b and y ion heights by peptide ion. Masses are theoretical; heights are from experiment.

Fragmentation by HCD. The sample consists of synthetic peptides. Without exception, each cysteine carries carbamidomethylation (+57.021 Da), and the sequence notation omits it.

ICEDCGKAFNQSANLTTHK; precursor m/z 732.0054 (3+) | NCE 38
147.113 43 y1
274.122 69 b2
284.172 100 y2
385.219 58 y3
486.267 41 y4
599.351 24 y5
713.394 38 y6
784.431 49 y7
838.912 17 y15++
871.463 65 y8
999.522 33 y9
1113.565 23 y10
1260.633 32 y11
1331.670 23 y12

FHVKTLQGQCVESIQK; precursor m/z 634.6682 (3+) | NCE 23
147.113 12 y1
275.171 9 y2
285.135 63 b2
384.203 18 b3
427.748 12 b7++
432.218 13 y7++
456.259 2 b8++
475.287 16 y4
496.247 6 y8++
524.758 9 y9++
588.788 7 y10++
600.303 32 b10++
604.330 39 y5
645.330 2 y11++
649.837 15 b11++
703.398 27 y6
714.359 12 b12++
726.430 6 b6
757.875 9 b13++
759.901 32 y13++
809.435 100 y14++
854.488 10 b7
863.429 39 y7
877.965 5 y15++
878.446 8 b15++
1039.568 6 b9
1048.509 19 y9

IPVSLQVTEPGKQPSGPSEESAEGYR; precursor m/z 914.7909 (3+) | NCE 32
175.119 16 y1
211.144 51 b2
310.213 15 b3
395.204 27 y3
397.245 32 b4
510.329 8 b5
524.246 7 y4
562.746 7 y10++
591.257 3 y11++
595.283 9 y5
625.361 5 b12++
638.387 20 b6
682.315 22 y6
683.299 33 y13++
737.456 12 b7
811.358 19 y7
811.376 19 y15++
888.413 38 y17++
940.401 8 y8
952.935 4 y18++
967.546 9 b9
1003.458 7 y19++
1027.433 7 y9
1052.993 10 y20++
1117.022 6 y21++
1124.485 23 y10
1181.507 21 y11
1217.080 5 y23++
1266.614 5 y24++
1268.539 16 y12
1365.592 100 y13
1493.650 9 y14
1775.819 9 y17

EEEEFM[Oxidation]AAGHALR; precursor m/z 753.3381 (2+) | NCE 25
175.119 28 y1
259.092 42 b2
288.203 28 y2
359.240 28 y3
388.135 21 b3
421.719 9 y8++
495.253 29 y9++
496.299 26 y4
517.178 26 b4
553.320 92 y5
559.774 27 y10++
624.296 80 y11++
624.358 70 y6
664.246 13 b5
688.817 20 y12++
695.395 100 y7
811.281 9 b6
842.430 67 y8
882.319 8 b7
953.356 18 b8
989.499 75 y9
1118.541 28 y10
1147.436 10 b10
1247.584 22 y11
1331.557 14 b12

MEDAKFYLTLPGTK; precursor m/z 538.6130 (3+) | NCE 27
147.113 16 y1
261.090 26 b2
402.235 71 y4
515.319 17 y5
584.342 8 y10++
616.366 59 y6
619.861 31 y11++
677.374 92 y12++
729.451 22 y7
741.896 100 y13++
885.381 17 b7
892.514 18 y8
998.465 6 b8
1039.582 20 y9